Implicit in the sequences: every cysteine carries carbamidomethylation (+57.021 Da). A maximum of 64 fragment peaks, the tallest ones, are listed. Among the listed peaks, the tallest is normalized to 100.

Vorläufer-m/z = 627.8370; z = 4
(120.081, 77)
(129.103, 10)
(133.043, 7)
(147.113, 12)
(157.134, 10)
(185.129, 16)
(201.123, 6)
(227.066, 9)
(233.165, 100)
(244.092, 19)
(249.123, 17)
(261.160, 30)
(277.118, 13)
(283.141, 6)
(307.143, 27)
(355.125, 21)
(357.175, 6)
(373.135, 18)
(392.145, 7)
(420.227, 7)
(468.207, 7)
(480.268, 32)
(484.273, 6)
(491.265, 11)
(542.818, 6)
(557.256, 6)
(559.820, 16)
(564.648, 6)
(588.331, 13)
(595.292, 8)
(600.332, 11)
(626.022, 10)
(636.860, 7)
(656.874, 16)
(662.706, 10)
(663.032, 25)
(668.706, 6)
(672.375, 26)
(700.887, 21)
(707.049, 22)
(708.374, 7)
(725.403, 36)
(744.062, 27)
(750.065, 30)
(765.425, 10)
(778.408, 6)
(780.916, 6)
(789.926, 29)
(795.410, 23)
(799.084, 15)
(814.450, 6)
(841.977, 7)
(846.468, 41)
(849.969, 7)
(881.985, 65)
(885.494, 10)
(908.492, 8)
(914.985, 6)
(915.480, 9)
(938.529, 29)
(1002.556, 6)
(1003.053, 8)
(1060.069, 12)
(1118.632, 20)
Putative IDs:
  LFEDQLALEHLDRPQLVALCK (99%)
PTMs: only the fixed ones; Molecular formula: C112H182N30O33S; Calculated monoisotopic mass: 2507.3206 Da; Precursor error: -0.7 ppm; Bond coverage: 16 of 20; Precursor neutral mass: 2507.319 Da; Order not shown by the fragments: R13-V17
Fragment ions: 233.17: a2, 120.08: F immonium, 881.99: y15(2+), 846.47: y14(2+), 725.40: y12(2+), 261.16: b2, 750.07: y19(3+), 789.93: y13(2+), 938.53: y16(2+), 307.14: y2, 707.05: y18(3+), 355.13: EDQ-H2O internal, 244.09: DQ internal, 373.14: EDQ internal, 249.12: FE-CO internal, 185.13: LA internal, 656.87: y11(2+), 799.08: y20(3+), 277.12: FE internal, 588.33: y15(3+), 147.11: y1, 1060.07: y18(2+), 600.33: y10(2+), 491.27: y4, 129.10: y1-H2O, 157.13: LA-CO internal, 626.02: y16(3+), 1003.05: y17(2+) isotope, 420.23: y3, 133.04: C(cam) immonium, 392.15: FED internal, 542.82: y9(2+), 564.65: y14(3+), 780.92: y13-H2O(2+), 814.45: y7-NH3, 1002.56: y17(2+), 357.18: DQL internal, 668.71: y17(3+)

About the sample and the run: Conditions of this sample: run type: standard. Ion dissociation was performed by HCD. Origin: chemical peptide synthesis.